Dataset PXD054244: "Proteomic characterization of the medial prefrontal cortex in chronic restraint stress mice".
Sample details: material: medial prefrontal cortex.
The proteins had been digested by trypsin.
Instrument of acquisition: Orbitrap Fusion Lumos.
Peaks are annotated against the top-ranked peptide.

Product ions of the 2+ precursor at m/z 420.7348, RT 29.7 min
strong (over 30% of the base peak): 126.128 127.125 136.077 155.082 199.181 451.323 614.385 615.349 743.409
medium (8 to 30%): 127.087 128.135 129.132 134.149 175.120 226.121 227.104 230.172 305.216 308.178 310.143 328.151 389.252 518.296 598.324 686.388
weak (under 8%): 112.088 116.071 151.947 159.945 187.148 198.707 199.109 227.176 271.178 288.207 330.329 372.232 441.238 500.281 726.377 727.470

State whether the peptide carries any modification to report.
No, none to report.

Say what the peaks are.
  175.12 y1
  288.21 y2
  389.25 y3
  518.30 y4
  615.35 y5
  308.18 y5^2
  686.39 y6
  743.41 y7
  155.08 b2
  226.12 b3
  271.18 y2-NH3
  500.28 y4-H2O
  598.32 y5-NH3
  726.38 y7-NH3
  127.09 a2
  199.11 int. PE-CO
  227.10 int. PE
  310.14 int. PET-H2O
  328.15 int. PET
  441.24 int. PETL
  112.09 imm. R-NH3

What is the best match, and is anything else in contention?
PGAPETLR
P(correct): 99%

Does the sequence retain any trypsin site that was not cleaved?
Missed sites: 0.

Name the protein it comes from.
Glycerol-3-phosphate phosphatase (Pgp, Q8CHP8), residues 47 to 54.

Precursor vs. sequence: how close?
Theoretical m/z = 420.7323, thus error = +5.9 ppm.

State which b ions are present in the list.
b2 and b3.